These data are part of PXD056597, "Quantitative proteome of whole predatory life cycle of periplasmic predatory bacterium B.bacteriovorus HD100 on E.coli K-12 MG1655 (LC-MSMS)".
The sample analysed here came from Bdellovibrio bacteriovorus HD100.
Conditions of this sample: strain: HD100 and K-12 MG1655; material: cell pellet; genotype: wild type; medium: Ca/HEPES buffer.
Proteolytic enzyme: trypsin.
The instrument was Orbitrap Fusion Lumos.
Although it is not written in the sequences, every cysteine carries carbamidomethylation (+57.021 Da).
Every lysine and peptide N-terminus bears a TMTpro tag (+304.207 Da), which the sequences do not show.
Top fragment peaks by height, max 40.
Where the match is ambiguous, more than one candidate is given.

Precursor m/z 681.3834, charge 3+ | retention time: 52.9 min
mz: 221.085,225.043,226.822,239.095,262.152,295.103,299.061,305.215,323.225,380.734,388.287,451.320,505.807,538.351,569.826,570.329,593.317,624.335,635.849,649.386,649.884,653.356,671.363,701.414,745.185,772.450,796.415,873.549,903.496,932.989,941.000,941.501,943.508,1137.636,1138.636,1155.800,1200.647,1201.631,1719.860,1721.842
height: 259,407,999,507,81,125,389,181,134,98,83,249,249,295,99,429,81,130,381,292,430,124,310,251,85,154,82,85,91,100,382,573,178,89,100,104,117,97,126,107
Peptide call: IRGELHEMAYSK
Probability: 0.99
PTMs: only the fixed ones
Monoisotopic mass: 2041.1276 Da
Precursor mass error: +0.4 ppm
Taxon: Bdellovibrio bacteriovorus
Interpreted peaks:
* 451.320 = y1
* 538.351 = y2
* 701.414 = y3
* 772.450 = y4
* 903.496 = y5
* 380.734 = b4²⁺
* 873.549 = b5
* 505.807 = b6²⁺
* 570.329 = b7²⁺
* 635.849 = b8²⁺
* 671.363 = b9²⁺
* 796.415 = b11²⁺
* 305.215 = cleaved tag